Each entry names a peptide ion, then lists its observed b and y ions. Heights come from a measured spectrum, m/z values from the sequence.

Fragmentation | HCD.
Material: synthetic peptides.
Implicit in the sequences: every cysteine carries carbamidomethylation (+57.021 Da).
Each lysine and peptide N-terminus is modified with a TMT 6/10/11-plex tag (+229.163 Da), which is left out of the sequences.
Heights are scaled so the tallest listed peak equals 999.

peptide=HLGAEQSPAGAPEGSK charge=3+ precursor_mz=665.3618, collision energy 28
304.690 10 = b4(2+),
367.229 30 = b1,
369.211 30 = b5(2+),
373.716 639 = y5(2+),
376.276 80 = y1,
409.234 40 = y6(2+),
433.240 130 = b6(2+),
463.308 40 = y2,
476.756 300 = b7(2+),
480.313 30 = b2,
520.329 200 = y3,
521.790 190 = y9(2+),
525.282 70 = b8(2+),
560.801 170 = b9(2+),
565.306 40 = y10(2+),
589.312 430 = b10(2+),
608.372 50 = b4,
624.830 240 = b11(2+),
649.372 110 = y4,
737.414 70 = b5,
737.878 10 = b13(2+),
746.425 999 = y5,
817.462 40 = y6,
865.473 100 = b6,
874.483 120 = y7,
945.520 20 = y8,
952.505 210 = b7,
1042.573 100 = y9,
1120.595 10 = b9,
1177.616 30 = b10,
1248.653 160 = b11

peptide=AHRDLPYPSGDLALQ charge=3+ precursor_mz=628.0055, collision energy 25
147.076 370 = y1,
260.160 160 = y2,
331.198 10 = y3,
541.801 30 = b7(2+),
709.394 20 = b4,
719.867 210 = b11(2+),
776.409 250 = b12(2+),
811.928 999 = b13(2+),
868.470 699 = b14(2+)

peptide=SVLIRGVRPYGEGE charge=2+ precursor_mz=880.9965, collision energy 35
148.060 130 = y1,
205.082 140 = y2,
317.202 460 = b1,
391.146 60 = y4,
416.271 430 = b2,
529.355 599 = b3,
554.209 60 = y5,
555.869 529 = b8(2+),
642.439 400 = b4,
651.262 609 = y6,
685.927 80 = b10(2+),
714.438 130 = b11(2+),
722.899 100 = y13(2+),
778.959 999 = b12(2+),
798.540 260 = b5,
807.470 529 = b13(2+),
963.453 470 = y9,
1110.731 120 = b8,
1119.554 90 = y10

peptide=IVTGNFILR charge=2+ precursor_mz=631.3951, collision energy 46
175.119 999 = y1,
288.203 130 = y2,
343.254 569 = b1,
401.287 60 = y3,
442.323 300 = b2,
543.370 170 = b3,
548.355 40 = y4,
600.392 280 = b4,
714.435 719 = b5,
719.420 60 = y6,
820.468 80 = y7,
861.503 190 = b6,
919.536 170 = y8

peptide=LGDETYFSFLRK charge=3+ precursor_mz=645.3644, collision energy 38
266.692 60 = y2(2+),
323.234 110 = y3(2+),
343.254 509 = b1,
376.276 999 = y1,
396.768 140 = y4(2+),
400.276 130 = b2,
440.284 100 = y5(2+),
513.819 80 = y6(2+),
515.303 629 = b3,
532.377 50 = y2,
595.350 90 = y7(2+),
644.345 290 = b4,
710.395 599 = y9(2+),
745.393 430 = b5,
767.909 80 = y10(2+),
779.909 100 = b11(2+),
792.529 30 = y4,
796.420 460 = y11(2+),
908.456 310 = b6,
1026.630 60 = y6,
1055.525 70 = b7,
1142.557 80 = b8,
1189.693 30 = y7,
1289.625 20 = b9,
1290.741 20 = y8

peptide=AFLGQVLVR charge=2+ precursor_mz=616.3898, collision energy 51
175.119 999 = y1,
274.187 80 = y2,
301.207 639 = b1,
387.271 80 = y3,
448.276 799 = b2,
486.340 40 = y4,
561.360 420 = b3,
618.381 589 = b4,
671.420 50 = y6,
746.440 509 = b5,
784.504 40 = y7,
845.508 40 = b6,
931.572 20 = y8

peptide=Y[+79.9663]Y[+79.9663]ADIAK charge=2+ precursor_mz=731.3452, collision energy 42
376.276 999 = y1,
447.313 839 = y2,
473.200 629 = b1,
560.397 739 = y3,
675.424 200 = y4,
716.230 220 = b2,
746.461 150 = y5,
787.267 140 = b3,
902.294 999 = b4,
989.491 80 = y6,
1015.378 190 = b5,
1086.415 120 = b6

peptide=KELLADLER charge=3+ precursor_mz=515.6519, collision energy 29
175.119 220 = y1,
294.218 40 = b1(2+),
358.739 140 = b2(2+),
415.281 90 = b3(2+),
417.246 320 = y3,
471.823 90 = b4(2+),
507.342 60 = b5(2+),
564.855 999 = b6(2+),
603.310 40 = y5,
621.397 170 = b7(2+),
685.918 400 = b8(2+),
716.394 50 = y6,
829.478 40 = y7,
958.520 20 = y8

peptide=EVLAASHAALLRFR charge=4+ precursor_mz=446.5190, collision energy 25
175.119 40 = y1,
328.535 290 = y8(3+),
357.545 290 = y9(3+),
359.213 110 = b1,
381.224 220 = y10(3+),
388.250 110 = y6(2+),
404.904 200 = y11(3+),
423.769 509 = y7(2+),
442.598 30 = y12(3+),
458.281 699 = b2,
469.269 40 = b7(2+),
487.963 10 = b12(3+),
492.299 579 = y8(2+),
504.787 30 = b8(2+),
535.815 829 = y9(2+),
536.986 10 = b13(3+),
540.306 20 = b9(2+),
571.333 999 = y10(2+),
591.373 10 = y4,
606.852 779 = y11(2+),
642.402 519 = b4,
663.394 70 = y12(2+),
712.928 30 = y13(2+),
713.440 230 = b5,
775.494 10 = y6,
800.472 140 = b6

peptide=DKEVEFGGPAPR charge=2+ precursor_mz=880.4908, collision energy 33
175.119 140 = y1,
272.172 60 = y2,
345.197 110 = b1,
554.305 60 = y6,
632.353 60 = b7(2+),
660.864 200 = b8(2+),
701.373 310 = y7,
708.396 999 = y11(2+),
709.390 160 = b9(2+),
744.909 360 = b10(2+),
830.416 60 = y8,
831.498 170 = b3,
929.484 150 = y9,
1058.526 50 = y10,
1059.609 250 = b5,
1206.677 40 = b6,
1320.720 60 = b8,
1415.784 50 = y11